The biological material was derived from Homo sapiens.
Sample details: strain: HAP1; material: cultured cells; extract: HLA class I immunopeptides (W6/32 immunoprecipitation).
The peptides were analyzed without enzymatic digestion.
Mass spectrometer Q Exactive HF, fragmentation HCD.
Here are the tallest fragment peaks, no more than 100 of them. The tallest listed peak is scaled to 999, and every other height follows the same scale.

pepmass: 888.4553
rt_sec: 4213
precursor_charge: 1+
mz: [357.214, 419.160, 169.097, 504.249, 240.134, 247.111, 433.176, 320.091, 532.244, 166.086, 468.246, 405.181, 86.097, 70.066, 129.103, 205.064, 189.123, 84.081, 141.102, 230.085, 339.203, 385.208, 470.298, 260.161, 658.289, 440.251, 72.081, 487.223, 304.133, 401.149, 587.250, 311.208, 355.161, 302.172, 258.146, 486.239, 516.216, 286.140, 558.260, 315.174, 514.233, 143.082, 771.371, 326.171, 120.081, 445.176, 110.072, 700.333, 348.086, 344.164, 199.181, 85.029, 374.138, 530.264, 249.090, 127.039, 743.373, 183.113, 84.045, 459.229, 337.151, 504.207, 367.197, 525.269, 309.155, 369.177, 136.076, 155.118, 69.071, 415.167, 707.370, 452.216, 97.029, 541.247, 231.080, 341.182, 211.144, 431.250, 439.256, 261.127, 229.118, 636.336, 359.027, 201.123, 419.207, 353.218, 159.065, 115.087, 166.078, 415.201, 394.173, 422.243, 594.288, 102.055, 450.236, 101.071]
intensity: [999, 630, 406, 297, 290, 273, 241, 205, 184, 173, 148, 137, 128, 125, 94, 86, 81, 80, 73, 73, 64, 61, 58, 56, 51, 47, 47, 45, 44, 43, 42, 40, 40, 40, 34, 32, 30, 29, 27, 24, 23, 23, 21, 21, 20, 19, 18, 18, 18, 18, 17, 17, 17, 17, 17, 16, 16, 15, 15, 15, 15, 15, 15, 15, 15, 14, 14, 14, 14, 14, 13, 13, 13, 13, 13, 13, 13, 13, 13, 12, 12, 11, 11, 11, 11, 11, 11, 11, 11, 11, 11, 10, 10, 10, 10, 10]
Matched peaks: 189.123 y2 +AV, 260.161 y3 +A, 357.214 y4 +P, 470.298 y5 +I, 247.111 b2 +VM[+15.9949], 304.133 b3 +G, 419.160 b4 +D, 532.244 b5 +I, 700.333 b7 +PA, 771.371 b8 +A, 339.203 y4-H2O, 183.113 b2-CH4SO, 240.134 b3-CH4SO, 355.161 b4-CH4SO, 401.149 b4-H2O, 468.246 b5-CH4SO, 514.233 b5-H2O, 636.336 b7-CH4SO, 707.370 b8-CH4SO, 504.249 a5, 743.373 a8, 115.087 int. AA-CO, 141.102 int. PA-CO, 143.082 int. AA, 169.097 int. PA, 201.123 int. DI-CO, 205.064 int. M[+15.9949]G, 211.144 int. IP, 229.118 int. DI, 286.140 int. GDI, 320.091 int. M[+15.9949]GD, 326.171 int. DIP, 353.218 int. IPAA, 433.176 int. M[+15.9949]GDI, 70.066 immonium P, 72.081 immonium V, 86.097 immonium L/I
Likeliest peptide: VM[+15.9949]GDIPAAV
Estimated probability: 99%
Formula: C38H65N9O13S; Calculated monoisotopic mass: 887.4423 Da; Matched intensity: 75%; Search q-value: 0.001; Residues whose order the peaks leave open: V1-M2